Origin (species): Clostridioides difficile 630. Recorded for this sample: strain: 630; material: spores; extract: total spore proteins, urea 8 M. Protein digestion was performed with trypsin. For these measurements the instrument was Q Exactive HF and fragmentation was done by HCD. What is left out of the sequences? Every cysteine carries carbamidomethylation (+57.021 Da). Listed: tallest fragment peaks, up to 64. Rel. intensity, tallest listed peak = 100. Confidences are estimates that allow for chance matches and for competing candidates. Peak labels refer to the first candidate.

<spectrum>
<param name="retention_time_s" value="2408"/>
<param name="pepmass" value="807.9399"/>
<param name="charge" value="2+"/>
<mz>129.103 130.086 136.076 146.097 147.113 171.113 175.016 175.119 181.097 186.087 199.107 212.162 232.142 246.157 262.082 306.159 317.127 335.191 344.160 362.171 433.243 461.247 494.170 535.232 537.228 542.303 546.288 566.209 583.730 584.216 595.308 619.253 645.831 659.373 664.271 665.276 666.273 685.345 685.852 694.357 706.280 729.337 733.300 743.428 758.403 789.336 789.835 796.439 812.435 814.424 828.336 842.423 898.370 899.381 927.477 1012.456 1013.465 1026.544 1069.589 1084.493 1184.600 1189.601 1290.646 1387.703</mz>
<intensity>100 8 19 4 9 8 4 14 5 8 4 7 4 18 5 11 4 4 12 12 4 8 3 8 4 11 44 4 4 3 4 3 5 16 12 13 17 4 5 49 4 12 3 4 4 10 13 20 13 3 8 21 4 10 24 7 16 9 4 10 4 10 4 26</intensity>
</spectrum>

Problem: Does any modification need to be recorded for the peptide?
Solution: No, there is none to report.

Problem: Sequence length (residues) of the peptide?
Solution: It contains 14 residues.

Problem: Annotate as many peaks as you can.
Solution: 129.103 = y(1)-H2O; 130.086 = y(1)-NH3; 136.076 = imm(Y); 147.113 = y(1); 335.191 = y(3); 344.160 = internal PTY-H2O; 362.171 = internal PTY; 546.288 = y(5); 595.308 = y(10)²⁺; 645.831 = y(11)²⁺; 659.373 = y(6); 685.345 = y(12)-H2O²⁺; 685.852 = y(12)-H2O²⁺ 13C; 694.357 = y(12)²⁺; 729.337 = internal PTYVMH; 758.403 = y(13)²⁺; 796.439 = y(7); 927.477 = y(8); 1026.544 = y(9); 1069.589 = b(9); 1189.601 = y(10); 1290.646 = y(11); 1387.703 = y(12)

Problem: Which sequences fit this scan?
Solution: VKPTYVMHLPNTSK
How sure: 99%

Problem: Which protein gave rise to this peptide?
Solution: 2-hydroxyacyl-CoA dehydratase (CD630_17490, Q186V7), residues 118 to 131.